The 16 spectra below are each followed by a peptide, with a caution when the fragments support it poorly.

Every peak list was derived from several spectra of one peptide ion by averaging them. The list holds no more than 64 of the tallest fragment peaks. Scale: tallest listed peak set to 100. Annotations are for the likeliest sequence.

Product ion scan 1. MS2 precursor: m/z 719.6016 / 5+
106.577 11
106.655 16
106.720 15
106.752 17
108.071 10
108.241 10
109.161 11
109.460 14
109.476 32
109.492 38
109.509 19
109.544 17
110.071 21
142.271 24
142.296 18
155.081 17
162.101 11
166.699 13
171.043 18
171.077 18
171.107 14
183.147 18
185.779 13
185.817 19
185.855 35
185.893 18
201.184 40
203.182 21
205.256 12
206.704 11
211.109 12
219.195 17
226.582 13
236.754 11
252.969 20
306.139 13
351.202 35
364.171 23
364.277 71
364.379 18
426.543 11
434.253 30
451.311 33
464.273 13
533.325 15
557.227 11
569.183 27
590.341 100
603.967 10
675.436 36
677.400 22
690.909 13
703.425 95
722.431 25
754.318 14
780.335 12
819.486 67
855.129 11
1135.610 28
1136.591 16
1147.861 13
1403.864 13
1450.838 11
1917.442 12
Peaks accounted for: y1 +K[iTRAQ8plex] (451.311) | y4 +GVD (722.431) | y5 +P (819.486) | b1 +[iTRAQ8plex]-E (434.253) | b2 +V (533.325) | b3 +G (590.341) | b4 +L (703.425) | a4 (675.436) | int. TGF (306.139) | int. PPGV (351.202) | imm H (110.071)
Peptide: [iTRAQ8plex]-EVGLPPGVLNVLTGFGSEAGAPLASHPGVDK[iTRAQ8plex] (60%) / none of these (40%)

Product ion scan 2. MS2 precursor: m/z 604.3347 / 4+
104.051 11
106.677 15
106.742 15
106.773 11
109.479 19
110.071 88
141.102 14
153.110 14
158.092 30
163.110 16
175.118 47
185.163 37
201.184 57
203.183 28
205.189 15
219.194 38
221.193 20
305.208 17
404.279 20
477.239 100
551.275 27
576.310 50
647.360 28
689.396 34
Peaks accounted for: y1 +R (175.118) | y5 (477.239) | y6 +V (576.310) | y7 +L (689.396) | b2 +[iTRAQ8plex]-MD (551.275) | y1-NH3 (158.092) | imm M (104.051) | cleaved tag (305.208)
Peptide: [iTRAQ8plex]-MDK[iTRAQ8plex]NSIDDVVLVGGSTR (90%)
Taxon: Arabidopsis thaliana

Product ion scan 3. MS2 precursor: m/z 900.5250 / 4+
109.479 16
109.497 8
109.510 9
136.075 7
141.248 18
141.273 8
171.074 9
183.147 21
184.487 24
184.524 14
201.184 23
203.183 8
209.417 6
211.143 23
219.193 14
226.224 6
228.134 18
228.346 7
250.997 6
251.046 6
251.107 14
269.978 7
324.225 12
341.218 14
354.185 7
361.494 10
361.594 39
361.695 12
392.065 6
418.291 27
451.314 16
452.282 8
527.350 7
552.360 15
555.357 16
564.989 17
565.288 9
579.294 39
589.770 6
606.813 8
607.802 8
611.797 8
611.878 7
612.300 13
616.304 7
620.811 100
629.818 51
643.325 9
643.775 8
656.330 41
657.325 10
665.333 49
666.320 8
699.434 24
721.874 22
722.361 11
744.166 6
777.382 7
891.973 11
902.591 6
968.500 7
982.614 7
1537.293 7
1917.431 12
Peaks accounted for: y1 +K[iTRAQ8plex] (451.314) | y2 +T (552.360) | y3 +F (699.434) | y6 +GLI (982.614) | b1 +[iTRAQ8plex]-I (418.291) | b2 +H (555.357) | b8²⁺ (579.294) | b9²⁺ +T (629.818) | b10²⁺ +A (665.333) | b11²⁺ +I (721.874) | b14²⁺ +LNL (891.973) | y3-H2O²⁺ (341.218) | b6-H2O (968.500) | b9-H2O²⁺ (620.811) | b10-H2O²⁺ (656.330) | a2 (527.350) | int. LP-CO (183.147) | int. LP (211.143) | int. LN (228.134) | int. LLP (324.225) | int. PLLQ (452.282)
Peptide: [iTRAQ8plex]-IHSENTGNTAILNLLPLLQGNVGLIFTK[iTRAQ8plex] (90%)
Taxon: Arabidopsis thaliana

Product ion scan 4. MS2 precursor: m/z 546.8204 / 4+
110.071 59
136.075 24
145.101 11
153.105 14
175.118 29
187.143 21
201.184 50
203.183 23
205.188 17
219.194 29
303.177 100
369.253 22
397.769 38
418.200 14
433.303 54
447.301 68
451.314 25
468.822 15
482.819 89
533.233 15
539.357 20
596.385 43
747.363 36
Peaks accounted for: y1 +R (175.118) | y2 +Q (303.177) | y3 +D (418.200) | y4 +D (533.233) | y6 +TL (747.363) | b1²⁺ +[iTRAQ8plex]-K[iTRAQ8plex] (369.253) | b2²⁺ +G (397.769) | b3²⁺ +V (447.301) | b4²⁺ +A (482.819) | b5²⁺ +I (539.357) | b6²⁺ +N (596.385)
Peptide: [iTRAQ8plex]-K[iTRAQ8plex]GVAINFVTLDDQR (99%)
Taxon: Arabidopsis thaliana

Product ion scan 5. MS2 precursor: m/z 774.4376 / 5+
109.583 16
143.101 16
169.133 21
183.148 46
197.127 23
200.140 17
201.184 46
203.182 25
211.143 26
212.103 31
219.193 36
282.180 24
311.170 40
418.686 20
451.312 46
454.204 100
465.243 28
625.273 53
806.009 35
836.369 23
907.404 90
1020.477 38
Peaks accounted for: y9²⁺ (806.009) | b1 +[iTRAQ8plex]-C[Carbamidomethyl] (465.243) | b2 +C[Carbamidomethyl] (625.273) | b4 +PN (836.369) | b5 +A (907.404) | int. PIA (282.180) | int. NPV (311.170)
Peptide: [iTRAQ8plex]-C[Carbamidomethyl]C[Carbamidomethyl]PNAIVNLISNPVNSTVPIAAEVFK[iTRAQ8plex]K[iTRAQ8plex] (90%)
Taxon: Arabidopsis thaliana

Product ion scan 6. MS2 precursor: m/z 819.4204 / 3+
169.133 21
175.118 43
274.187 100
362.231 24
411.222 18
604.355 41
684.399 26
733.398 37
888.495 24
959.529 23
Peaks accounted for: y1 +R (175.118) | y2 +V (274.187) | y6 (684.399) | y8 +GF (888.495) | y9 +A (959.529) | b1 +[iTRAQ8plex]-G (362.231) | b3 +LE (604.355) | b4 +E (733.398) | int. PVVD (411.222)
Peptide: [iTRAQ8plex]-GLEEC[Carbamidomethyl]M[Oxidation]STGVLAGFPVVDVR (90%)
Taxon: Arabidopsis thaliana

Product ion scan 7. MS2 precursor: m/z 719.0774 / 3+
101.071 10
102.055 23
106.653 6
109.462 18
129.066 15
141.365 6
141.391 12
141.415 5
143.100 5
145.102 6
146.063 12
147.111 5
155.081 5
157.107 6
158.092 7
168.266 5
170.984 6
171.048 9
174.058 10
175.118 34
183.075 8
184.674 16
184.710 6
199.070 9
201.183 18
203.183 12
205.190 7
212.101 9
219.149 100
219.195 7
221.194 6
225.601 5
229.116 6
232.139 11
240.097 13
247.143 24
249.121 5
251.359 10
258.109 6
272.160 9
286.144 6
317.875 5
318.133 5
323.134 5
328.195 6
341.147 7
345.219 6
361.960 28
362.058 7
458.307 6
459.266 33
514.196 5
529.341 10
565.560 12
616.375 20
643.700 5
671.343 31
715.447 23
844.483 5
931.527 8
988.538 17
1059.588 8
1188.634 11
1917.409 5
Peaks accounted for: y1 +R (175.118) | y2 +G (232.139) | y3 +L (345.219) | y4 +L (458.307) | y5 +A (529.341) | y6 +S (616.375) | y7 +V (715.447) | y8 +E (844.483) | y9 +S (931.527) | y10 +G (988.538) | y11 +A (1059.588) | y12 +Q[Deamidated] (1188.634) | y1-H2O (157.107) | y1-NH3 (158.092) | y3-NH3 (328.195) | int. Q[Deamidated]AG (258.109) | int. SAL (272.160) | imm E (102.055)
Peptide: [iTRAQ8plex]-IFRFVQ[Deamidated]AGSEVSALLGR (99%)
Taxon: Arabidopsis thaliana

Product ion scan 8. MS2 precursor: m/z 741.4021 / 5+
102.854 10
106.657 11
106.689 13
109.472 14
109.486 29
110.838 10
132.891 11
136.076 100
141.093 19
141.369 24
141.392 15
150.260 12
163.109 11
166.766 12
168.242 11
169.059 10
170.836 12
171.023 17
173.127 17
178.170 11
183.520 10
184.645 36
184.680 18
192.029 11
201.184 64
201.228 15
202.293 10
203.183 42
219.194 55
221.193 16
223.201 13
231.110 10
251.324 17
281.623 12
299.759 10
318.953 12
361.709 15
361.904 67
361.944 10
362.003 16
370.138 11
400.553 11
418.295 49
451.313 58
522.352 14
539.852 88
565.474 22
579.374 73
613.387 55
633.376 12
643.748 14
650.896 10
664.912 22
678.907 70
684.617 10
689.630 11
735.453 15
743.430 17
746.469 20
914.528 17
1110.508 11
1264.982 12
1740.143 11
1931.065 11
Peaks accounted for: y1 +K[iTRAQ8plex] (451.313) | y2 +A (522.352) | y3 +G (579.374) | b1 +[iTRAQ8plex]-I (418.295) | b4²⁺ +IK[iTRAQ8plex]D (539.852) | b5²⁺ +F (613.387) | b6²⁺ +M (678.907) | b7²⁺ +I (735.453) | imm Y (136.076)
Peptide: [iTRAQ8plex]-IIK[iTRAQ8plex]DFMIQGGDFTEGN[Deamidated]GTGGISIYGAK[iTRAQ8plex] (65%) / [iTRAQ8plex]-IIK[iTRAQ8plex]DFMIQ[Deamidated]GGDFTEGNGTGGISIYGAK[iTRAQ8plex] (25%)
Too few site-determining ions to place the modification firmly.
Taxon: Arabidopsis thaliana

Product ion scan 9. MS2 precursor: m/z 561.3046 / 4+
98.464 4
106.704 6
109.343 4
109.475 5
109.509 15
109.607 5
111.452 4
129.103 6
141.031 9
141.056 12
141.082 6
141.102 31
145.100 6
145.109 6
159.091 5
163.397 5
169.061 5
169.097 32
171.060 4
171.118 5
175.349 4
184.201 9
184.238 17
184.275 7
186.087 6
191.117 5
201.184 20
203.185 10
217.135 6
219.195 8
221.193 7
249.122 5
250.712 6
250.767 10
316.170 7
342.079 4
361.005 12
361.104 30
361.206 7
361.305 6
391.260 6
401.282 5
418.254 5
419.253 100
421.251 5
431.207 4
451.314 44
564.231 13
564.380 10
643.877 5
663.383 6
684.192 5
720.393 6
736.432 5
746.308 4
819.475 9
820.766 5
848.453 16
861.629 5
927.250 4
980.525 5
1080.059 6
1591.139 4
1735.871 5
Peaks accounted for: y1 +K[iTRAQ8plex] (451.314) | y2 +L (564.380) | y4 +GD (736.432) | y6 +ED (980.525) | b1 +[iTRAQ8plex]-N (419.253) | b3 +PF (663.383) | b4 +G (720.393) | b5 +Q (848.453) | a1 (391.260)
Peptide: [iTRAQ8plex]-NPFGQVPAFEDGDLK[iTRAQ8plex] (99%)

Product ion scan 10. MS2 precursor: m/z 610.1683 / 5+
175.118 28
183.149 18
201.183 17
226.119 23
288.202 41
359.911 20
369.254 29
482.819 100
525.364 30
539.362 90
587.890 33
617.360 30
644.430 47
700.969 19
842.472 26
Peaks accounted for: y1 +R (175.118) | y2 +L (288.202) | y5 +TVE (617.360) | y7 +PQ (842.472) | b1²⁺ +[iTRAQ8plex]-K[iTRAQ8plex] (369.254) | b3²⁺ +LN (482.819) | b4²⁺ +L (539.362) | b5²⁺ +P (587.890) | b6²⁺ +I (644.430) | b7²⁺ +L (700.969) | int. PQ (226.119)
Peptide: [iTRAQ8plex]-K[iTRAQ8plex]LNLPILPTTTIGSFPQTVELR (90%)

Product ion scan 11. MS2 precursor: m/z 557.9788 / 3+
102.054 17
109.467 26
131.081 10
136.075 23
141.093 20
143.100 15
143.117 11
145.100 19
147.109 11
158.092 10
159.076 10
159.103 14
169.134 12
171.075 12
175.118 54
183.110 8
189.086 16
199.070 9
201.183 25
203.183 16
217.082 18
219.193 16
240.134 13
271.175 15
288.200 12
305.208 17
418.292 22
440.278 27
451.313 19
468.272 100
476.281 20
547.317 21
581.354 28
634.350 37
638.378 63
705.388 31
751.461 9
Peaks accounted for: y1 +R (175.118) | y2 +I (288.200) | y4 +ST (476.281) | y5 +A (547.317) | y6 +S (634.350) | y7 +A (705.388) | b1 +[iTRAQ8plex]-Y (468.272) | b2 +I (581.354) | b3 +G (638.378) | b4 +L (751.461) | y1-NH3 (158.092) | y2-NH3 (271.175) | a1 (440.278) | int. AS-CO (131.081) | int. AS (159.076) | int. ST-H2O (171.075) | int. ST (189.086) | int. SE-H2O (199.070) | int. SE (217.082) | imm E (102.054) | imm Y (136.075) | cleaved tag (305.208)
Peptide: [iTRAQ8plex]-YIGLSEASASTIR (99%)

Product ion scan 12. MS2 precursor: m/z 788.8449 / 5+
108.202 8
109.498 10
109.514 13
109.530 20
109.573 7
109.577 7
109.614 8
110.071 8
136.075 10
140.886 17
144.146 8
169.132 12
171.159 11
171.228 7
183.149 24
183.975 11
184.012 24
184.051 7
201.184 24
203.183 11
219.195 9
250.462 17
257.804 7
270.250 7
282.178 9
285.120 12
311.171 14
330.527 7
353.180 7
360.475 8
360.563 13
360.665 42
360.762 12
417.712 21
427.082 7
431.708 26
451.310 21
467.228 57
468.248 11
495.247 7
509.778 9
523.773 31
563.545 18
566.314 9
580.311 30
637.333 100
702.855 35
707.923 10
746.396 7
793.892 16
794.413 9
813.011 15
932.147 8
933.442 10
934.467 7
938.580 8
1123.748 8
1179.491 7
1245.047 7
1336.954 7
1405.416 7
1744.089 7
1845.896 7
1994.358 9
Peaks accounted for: y1 +K[iTRAQ8plex] (451.310) | y9²⁺ (813.011) | b4²⁺ (431.708) | b5 +A (933.442) | b5²⁺ (467.228) | b6²⁺ +L (523.773) | b7²⁺ +I (580.311) | b8²⁺ +N (637.333) | b9²⁺ +M (702.855) | b11-H2O²⁺ (793.892) | b11-NH3²⁺ (794.413) | int. PIA (282.178) | int. NPV (311.171) | imm H (110.071) | imm Y (136.075)
Peptide: [iTRAQ8plex]-YC[Carbamidomethyl]PHALINMISNPVNSTVPIAAEIFK[iTRAQ8plex]K[iTRAQ8plex] (90%)
Taxon: Arabidopsis thaliana

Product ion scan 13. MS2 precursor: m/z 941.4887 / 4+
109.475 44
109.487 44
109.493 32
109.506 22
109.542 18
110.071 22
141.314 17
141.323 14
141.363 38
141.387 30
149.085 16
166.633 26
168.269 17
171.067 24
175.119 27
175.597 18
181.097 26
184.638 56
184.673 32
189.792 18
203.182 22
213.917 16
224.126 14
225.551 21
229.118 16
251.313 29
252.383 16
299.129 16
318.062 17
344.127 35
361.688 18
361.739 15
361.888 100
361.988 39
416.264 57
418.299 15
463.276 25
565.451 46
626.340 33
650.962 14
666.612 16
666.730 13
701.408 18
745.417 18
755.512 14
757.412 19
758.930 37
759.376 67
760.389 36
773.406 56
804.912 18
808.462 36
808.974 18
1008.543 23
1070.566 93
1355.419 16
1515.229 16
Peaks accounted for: y1 +R (175.119) | y3 +LQ (416.264) | y6 +PMD (759.376) | y9 +PTL (1070.566) | b2 +[iTRAQ8plex]-SA (463.276) | b3 +Y (626.340) | b4 +F (773.406) | b7²⁺ +PVK[iTRAQ8plex] (701.408) | b8²⁺ +D (758.930) | b9²⁺ +V (808.462) | b13²⁺ (1008.543) | a4 (745.417) | int. PMD (344.127) | y6+i (760.389) | b9²⁺+i (808.974)
Peptide: [iTRAQ8plex]-SAYFPVK[iTRAQ8plex]DVIDGDLC[Carbamidomethyl]EQFPTLPMDLQR (90%)

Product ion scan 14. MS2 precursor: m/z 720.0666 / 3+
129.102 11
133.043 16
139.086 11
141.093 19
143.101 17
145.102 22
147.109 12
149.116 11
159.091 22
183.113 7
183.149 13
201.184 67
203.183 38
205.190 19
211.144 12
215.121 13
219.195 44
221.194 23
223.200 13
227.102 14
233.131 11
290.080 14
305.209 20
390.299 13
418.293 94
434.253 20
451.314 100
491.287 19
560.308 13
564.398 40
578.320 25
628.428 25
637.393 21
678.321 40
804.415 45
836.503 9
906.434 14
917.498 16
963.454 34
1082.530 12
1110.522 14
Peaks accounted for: y1 +K[iTRAQ8plex] (451.314) | y2 +L (564.398) | y6 (836.503) | b1 +[iTRAQ8plex]-E (434.253) | b3 +ED (678.321) | b5 +ID (906.434) | b6 +G (963.454) | b7 +F (1110.522) | a7 (1082.530) | cleaved tag (305.209)
Peptide: [iTRAQ8plex]-EEDIDGFLVGGASLK[iTRAQ8plex] (99%)
Taxon: Arabidopsis thaliana

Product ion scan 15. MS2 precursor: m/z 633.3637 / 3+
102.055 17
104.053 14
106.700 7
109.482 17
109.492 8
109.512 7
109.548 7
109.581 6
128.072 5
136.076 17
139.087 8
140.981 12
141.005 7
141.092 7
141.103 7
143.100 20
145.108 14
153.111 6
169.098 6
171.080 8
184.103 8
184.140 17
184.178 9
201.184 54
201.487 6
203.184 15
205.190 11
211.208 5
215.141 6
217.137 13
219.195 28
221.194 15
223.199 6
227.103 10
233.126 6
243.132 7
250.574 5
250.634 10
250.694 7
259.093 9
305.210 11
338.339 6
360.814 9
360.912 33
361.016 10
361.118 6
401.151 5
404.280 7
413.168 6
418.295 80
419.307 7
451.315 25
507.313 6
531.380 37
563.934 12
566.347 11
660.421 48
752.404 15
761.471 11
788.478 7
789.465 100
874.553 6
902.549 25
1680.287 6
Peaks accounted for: y1 +K[iTRAQ8plex] (451.315) | y2 +D (566.347) | y4 +GE (752.404) | b1 +[iTRAQ8plex]-L (418.295) | b2 +I (531.380) | b3 +E (660.421) | b4 +E (789.465) | b5 +I (902.549) | a4 (761.471) | a5 (874.553) | imm E (102.055) | imm M (104.053) | cleaved tag (305.210)
Peptide: [iTRAQ8plex]-LIEEIMIGEDK[iTRAQ8plex] (99%)
Taxon: Arabidopsis thaliana

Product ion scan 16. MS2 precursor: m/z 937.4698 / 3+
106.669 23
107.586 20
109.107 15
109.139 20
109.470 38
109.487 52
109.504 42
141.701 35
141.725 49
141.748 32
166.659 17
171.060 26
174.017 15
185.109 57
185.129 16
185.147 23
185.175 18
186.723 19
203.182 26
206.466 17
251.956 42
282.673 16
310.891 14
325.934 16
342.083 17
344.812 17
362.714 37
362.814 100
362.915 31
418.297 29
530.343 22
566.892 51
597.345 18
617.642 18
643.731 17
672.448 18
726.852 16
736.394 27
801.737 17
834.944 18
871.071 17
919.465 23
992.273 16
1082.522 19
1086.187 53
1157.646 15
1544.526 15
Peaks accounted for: y8 (919.465) | y9 +Y (1082.522) | b1 +[iTRAQ8plex]-L (418.297) | b4 +ASC[Carbamidomethyl] (736.394)
Peptide: [iTRAQ8plex]-LASC[Carbamidomethyl]FLDSMATLNYPAWGYGLR (60%) / none of these (40%)

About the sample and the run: Species sampled: Arabidopsis thaliana. Fragmentation used: HCD.